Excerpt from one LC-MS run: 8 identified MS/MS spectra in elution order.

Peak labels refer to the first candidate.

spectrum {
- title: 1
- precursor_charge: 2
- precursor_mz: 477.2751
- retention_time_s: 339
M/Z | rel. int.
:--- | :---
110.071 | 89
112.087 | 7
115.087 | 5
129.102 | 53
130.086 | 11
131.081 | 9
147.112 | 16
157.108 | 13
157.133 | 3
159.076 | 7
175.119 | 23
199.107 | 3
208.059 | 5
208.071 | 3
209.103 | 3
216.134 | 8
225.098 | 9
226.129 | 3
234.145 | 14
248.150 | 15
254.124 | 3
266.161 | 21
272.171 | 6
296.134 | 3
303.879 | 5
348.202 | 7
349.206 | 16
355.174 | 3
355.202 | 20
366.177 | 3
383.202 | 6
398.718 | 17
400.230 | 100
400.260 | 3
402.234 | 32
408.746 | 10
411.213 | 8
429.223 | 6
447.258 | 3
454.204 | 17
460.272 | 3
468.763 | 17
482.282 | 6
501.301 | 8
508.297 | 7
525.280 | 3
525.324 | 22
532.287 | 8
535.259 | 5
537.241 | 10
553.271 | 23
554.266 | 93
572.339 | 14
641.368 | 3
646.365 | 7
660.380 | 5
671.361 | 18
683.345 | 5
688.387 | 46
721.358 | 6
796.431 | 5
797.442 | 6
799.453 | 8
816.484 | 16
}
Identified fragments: y1 (175.119) | y2 (272.171) | y4 (525.324) | y5 (688.387) | y6 (816.484) | y6²⁺ (408.746) | b2 (266.161) | b3 (429.223) | y1-H2O (157.108) | y4-NH3 (508.297) | y5-NH3 (671.361) | y6-NH3 (799.453) | y6-NH3²⁺ (400.230) | b2-H2O (248.150) | b3-H2O (411.213) | parent-NH3²⁺ (468.763) | H immonium (110.071) | R-NH3 immonium (112.087)
Best hit: HKYPRPR, probability 0.95
From protein: Ubiquinol-cytochrome c reductase complex assembly factor 2 (UQCC2, Q9BRT2) | Observed mass: 952.536 Da
Likely interfering peptide: SASHAVPASK (2+, m/z 477.75): y1 (147.112) | b2 (159.076) | y2 (234.145) | y4 (402.234) | b5 (454.204) | y5 (501.301) | b6 (553.271) | y6 (572.339) | b8 (721.358) | y8 (796.431)

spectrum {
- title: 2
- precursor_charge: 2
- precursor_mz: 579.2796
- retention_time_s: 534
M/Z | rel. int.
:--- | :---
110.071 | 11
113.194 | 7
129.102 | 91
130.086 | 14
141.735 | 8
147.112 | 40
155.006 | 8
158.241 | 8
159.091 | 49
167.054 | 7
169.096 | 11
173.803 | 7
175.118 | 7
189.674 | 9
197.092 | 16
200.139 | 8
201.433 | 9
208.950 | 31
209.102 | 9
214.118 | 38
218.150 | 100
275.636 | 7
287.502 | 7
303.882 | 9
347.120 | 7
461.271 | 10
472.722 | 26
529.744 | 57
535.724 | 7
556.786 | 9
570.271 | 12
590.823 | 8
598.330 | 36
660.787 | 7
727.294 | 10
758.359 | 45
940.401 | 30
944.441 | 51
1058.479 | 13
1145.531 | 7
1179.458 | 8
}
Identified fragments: y1 (147.112) | y2 (218.150) | y4 (461.271) | y5 (598.330) | y6 (758.359) | y7 (944.441) | y7²⁺ (472.722) | y8 (1058.479) | y8²⁺ (529.744) | b2 (214.118) | b7 (940.401) | y1-H2O (129.102) | y1-NH3 (130.086) | y2-H2O (200.139) | b2-NH3 (197.092) | parent-H2O²⁺ (570.271) | H immonium (110.071) | W immonium (159.091)
Best hit: VNWC[Carbamidomethyl]HKDAK, probability 0.99
From protein: Myomesin-2 (MYOM2, P54296) | Observed mass: 1156.545 Da

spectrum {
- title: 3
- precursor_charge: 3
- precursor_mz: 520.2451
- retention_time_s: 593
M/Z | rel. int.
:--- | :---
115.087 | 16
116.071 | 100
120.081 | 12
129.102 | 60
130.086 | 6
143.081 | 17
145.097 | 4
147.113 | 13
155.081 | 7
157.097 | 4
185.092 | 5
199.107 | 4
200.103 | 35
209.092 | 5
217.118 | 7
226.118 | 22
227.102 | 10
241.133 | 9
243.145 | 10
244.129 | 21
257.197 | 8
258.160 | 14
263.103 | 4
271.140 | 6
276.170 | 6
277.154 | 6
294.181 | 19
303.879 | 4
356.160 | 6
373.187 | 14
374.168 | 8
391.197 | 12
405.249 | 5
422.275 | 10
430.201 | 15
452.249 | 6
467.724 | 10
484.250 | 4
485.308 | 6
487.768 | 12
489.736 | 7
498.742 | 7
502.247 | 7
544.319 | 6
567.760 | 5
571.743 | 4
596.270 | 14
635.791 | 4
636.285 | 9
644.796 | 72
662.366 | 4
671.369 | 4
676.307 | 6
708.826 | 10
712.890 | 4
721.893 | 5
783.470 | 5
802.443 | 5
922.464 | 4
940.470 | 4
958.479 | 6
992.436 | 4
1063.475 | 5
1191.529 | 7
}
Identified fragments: y1 (147.113) | y6 (676.307) | y8 (992.436) | y9 (1063.475) | y10²⁺ (567.760) | y11 (1191.529) | y11²⁺ (596.270) | y12²⁺ (644.796) | y14²⁺ (708.826) | b2 (143.081) | b3 (200.103) | b4 (271.140) | y1-H2O (129.102) | y1-NH3 (130.086) | y12-H2O²⁺ (635.791) | y12-NH3²⁺ (636.285) | a2 (115.087) | a4 (243.145) | int GAP (226.118)
Best hit: AAGAPGAAC[Carbamidomethyl]RPGC[Carbamidomethyl]SQK, probability 0.99
From protein: Protein phosphatase 1 regulatory subunit 3D (PPP1R3D, O95685) | Observed mass: 1557.713 Da

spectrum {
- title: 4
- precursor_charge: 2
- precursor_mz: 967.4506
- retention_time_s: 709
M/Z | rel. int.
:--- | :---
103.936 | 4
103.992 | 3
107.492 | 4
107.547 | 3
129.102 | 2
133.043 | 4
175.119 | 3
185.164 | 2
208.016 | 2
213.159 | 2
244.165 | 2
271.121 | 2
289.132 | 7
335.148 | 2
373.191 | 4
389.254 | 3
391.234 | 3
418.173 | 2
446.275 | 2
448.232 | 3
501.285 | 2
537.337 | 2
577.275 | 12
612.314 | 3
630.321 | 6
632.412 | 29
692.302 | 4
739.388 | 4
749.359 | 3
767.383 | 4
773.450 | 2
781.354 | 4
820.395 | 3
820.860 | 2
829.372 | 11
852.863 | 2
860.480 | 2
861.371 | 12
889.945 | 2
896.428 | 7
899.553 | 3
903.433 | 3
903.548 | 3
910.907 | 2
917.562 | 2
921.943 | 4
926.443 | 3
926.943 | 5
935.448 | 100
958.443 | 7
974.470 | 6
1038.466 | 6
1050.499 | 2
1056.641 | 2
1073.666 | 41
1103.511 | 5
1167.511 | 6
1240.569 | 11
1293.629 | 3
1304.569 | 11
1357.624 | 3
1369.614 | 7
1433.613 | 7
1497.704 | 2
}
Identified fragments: y1 (175.119) | y2 (335.148) | y3 (448.232) | y4 (577.275) | y5 (692.302) | y6 (820.395) | y8 (1038.466) | y9 (1167.511) | y10 (1304.569) | y11 (1433.613) | y12²⁺ (781.354) | y13²⁺ (861.371) | y14²⁺ (910.907) | b2 (213.159) | b3 (373.191) | b4 (501.285) | b5 (630.321) | b6 (767.383) | b7 (896.428) | b11 (1357.624) | y7-CH4SO (903.433) | y8-CH4SO (974.470) | y9-CH4SO (1103.511) | y10-CH4SO (1240.569) | y11-CH4SO (1369.614) | y12-CH4SO (1497.704) | y12-CH4SO²⁺ (749.359) | y13-CH4SO²⁺ (829.372) | y13-NH3²⁺ (852.863) | b5-H2O (612.314) | b9-CH4SO (1050.499) | b11-CH4SO (1293.629) | a2 (185.164) | a6 (739.388) | parent-CH4SO²⁺ (935.448) | parent-H2O²⁺ (958.443) | int C[Carbamidomethyl]KE (418.173) | C(cam) immonium (133.043)
Best hit: LVC[Carbamidomethyl]KEHEAM[Oxidation]KDELC[Carbamidomethyl]R, probability 0.99
From protein: Microfibrillar-associated protein 5 (MFAP5, Q13361) | Observed mass: 1932.887 Da

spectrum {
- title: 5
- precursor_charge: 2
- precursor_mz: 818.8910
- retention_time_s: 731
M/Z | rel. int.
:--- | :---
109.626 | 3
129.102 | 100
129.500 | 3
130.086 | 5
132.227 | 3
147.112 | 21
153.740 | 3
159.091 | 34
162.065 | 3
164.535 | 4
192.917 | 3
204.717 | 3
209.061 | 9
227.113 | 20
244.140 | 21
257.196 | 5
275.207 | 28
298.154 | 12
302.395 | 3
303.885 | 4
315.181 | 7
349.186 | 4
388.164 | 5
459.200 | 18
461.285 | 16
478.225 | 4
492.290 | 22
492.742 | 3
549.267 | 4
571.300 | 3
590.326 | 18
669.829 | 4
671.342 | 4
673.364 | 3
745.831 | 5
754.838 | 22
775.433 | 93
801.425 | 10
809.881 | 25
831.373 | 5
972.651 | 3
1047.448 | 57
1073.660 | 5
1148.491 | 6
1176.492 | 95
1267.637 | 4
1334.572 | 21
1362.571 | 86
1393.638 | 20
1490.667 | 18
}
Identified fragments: y1 (147.112) | y2 (275.207) | y3 (461.285) | y4 (590.326) | y11 (1393.638) | b2 (244.140) | b6 (671.342) | b7 (831.373) | b9 (1047.448) | b10 (1176.492) | b11 (1362.571) | b12 (1490.667) | b12²⁺ (745.831) | y1-H2O (129.102) | y1-NH3 (130.086) | y2-H2O (257.196) | b2-NH3 (227.113) | a10 (1148.491) | a11 (1334.572) | parent-H2O²⁺ (809.881) | int WK (315.181) | W immonium (159.091)
Best hit: SRPTQTC[Carbamidomethyl]TDEWKK, probability 0.99
From protein: Serine/threonine-protein kinase TNNI3K (TNNI3K, Q59H18) | Observed mass: 1635.767 Da

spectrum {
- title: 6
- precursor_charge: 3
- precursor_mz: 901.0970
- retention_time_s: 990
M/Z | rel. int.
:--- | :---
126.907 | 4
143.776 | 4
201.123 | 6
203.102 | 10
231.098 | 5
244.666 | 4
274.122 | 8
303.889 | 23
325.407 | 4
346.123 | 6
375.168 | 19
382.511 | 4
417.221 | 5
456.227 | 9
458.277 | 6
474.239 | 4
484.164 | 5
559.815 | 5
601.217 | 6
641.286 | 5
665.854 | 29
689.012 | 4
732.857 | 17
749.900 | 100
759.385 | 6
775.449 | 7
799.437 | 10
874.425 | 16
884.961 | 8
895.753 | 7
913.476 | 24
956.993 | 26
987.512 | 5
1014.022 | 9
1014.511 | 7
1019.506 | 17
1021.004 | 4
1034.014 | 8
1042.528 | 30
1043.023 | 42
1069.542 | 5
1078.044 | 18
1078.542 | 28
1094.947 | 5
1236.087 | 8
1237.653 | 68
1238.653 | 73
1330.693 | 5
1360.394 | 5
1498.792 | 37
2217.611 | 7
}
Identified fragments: y3 (417.221) | y10²⁺ (559.815) | y12 (1330.693) | y12²⁺ (665.854) | y14 (1498.792) | y14²⁺ (749.900) | y15²⁺ (799.437) | y17²⁺ (884.961) | y18²⁺ (913.476) | y19²⁺ (956.993) | y20²⁺ (1014.022) | y21²⁺ (1042.528) | y22²⁺ (1078.044) | y25²⁺ (1236.087) | b2 (231.098) | b3 (346.123) | y21-NH3²⁺ (1034.014) | y22-NH3²⁺ (1069.542) | b6-NH3 (601.217) | a2 (203.102) | int SL (201.123) | y21²⁺ 13C (1043.023) | y22²⁺ 13C (1078.542)
Best hit: TEDSNAGNSGGNVPAPDSTKGSLKQNR, probability 0.99
From protein: Golgin subfamily A member 3 (GOLGA3, Q08378) | Observed mass: 2700.269 Da

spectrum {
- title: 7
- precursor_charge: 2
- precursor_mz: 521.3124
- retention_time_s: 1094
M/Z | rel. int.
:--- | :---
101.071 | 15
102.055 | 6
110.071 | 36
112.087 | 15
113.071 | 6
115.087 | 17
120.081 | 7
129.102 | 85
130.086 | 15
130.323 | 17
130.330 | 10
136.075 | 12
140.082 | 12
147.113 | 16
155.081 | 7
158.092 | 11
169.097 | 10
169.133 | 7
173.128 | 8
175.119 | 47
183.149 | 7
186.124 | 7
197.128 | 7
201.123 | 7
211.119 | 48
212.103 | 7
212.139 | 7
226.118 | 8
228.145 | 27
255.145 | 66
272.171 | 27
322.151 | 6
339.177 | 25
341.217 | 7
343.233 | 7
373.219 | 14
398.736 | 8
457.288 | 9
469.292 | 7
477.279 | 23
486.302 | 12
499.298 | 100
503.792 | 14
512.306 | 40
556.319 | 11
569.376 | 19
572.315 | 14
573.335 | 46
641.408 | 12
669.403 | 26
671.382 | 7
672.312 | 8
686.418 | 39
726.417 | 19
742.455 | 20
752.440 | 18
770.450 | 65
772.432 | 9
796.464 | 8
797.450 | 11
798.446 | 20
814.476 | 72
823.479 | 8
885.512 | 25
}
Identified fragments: y1 (175.119) | y2 (272.171) | y3 (373.219) | y4 (486.302) | y5 (573.335) | y6 (686.418) | y7 (814.476) | b2 (228.145) | b4 (469.292) | b5 (556.319) | b6 (669.403) | b7 (770.450) | y1-NH3 (158.092) | y2-NH3 (255.145) | y7-H2O (796.464) | y7-NH3 (797.450) | y7-H2O²⁺ (398.736) | y8-NH3²⁺ (477.279) | b2-NH3 (211.119) | b3-NH3 (339.177) | b7-H2O (752.440) | a6 (641.408) | a7 (742.455) | parent-H2O²⁺ (512.306) | int LS-CO (173.128) | int LS (201.123) | Q immonium (101.071) | R-NH3 immonium (112.087)
Best hit: ARQLSLTPR, probability 0.99
From protein: Large ribosomal subunit protein mL39 (MRPL39, Q9NYK5) | Observed mass: 1040.610 Da

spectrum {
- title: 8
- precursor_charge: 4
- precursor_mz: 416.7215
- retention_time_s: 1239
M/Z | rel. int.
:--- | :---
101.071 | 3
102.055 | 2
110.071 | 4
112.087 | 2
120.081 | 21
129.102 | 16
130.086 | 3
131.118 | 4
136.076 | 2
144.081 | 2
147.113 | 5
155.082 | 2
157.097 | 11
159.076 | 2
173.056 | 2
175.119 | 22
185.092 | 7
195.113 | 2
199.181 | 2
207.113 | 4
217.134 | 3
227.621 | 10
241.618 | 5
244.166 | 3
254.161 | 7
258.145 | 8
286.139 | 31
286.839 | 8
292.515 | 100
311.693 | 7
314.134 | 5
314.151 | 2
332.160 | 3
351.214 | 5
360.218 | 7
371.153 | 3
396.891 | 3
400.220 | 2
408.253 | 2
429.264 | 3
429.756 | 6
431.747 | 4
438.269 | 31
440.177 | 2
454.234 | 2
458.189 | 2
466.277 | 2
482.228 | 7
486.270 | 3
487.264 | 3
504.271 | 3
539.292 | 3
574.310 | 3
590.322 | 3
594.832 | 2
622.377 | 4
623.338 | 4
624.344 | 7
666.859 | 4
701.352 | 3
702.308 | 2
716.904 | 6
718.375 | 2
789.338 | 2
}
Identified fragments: y1 (175.119) | y5 (622.377) | y5²⁺ (311.693) | y7²⁺ (438.269) | y7³⁺ (292.515) | y10²⁺ (594.832) | y10³⁺ (396.891) | y11²⁺ (623.338) | y12²⁺ (666.859) | b2 (185.092) | b3 (332.160) | b8 (789.338) | y7-NH3²⁺ (429.756) | y8-NH3²⁺ (487.264) | b3-H2O (314.151) | a2 (157.097) | int GP (155.082) | int PP (195.113) | int PR (254.161) | int PTD (314.134) | int PRP (351.214) | int GPTD (371.153) | R-NH3 immonium (112.087) | F immonium (120.081)
Best hit: SPFSGPTDPRPPPRR, probability 0.99
From protein: Transcription factor p65 (RELA, Q04206) | Observed mass: 1662.857 Da

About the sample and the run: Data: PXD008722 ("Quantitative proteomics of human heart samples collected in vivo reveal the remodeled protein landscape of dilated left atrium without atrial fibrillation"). The sample originates from Homo sapiens. Conditions of this sample: material: right atrium biopsy; clinical group: mitral valve regurgitation; fraction: 4. Proteins were proteolysed with trypsin. Fragmentation by HCD; spectra measured on Q Exactive.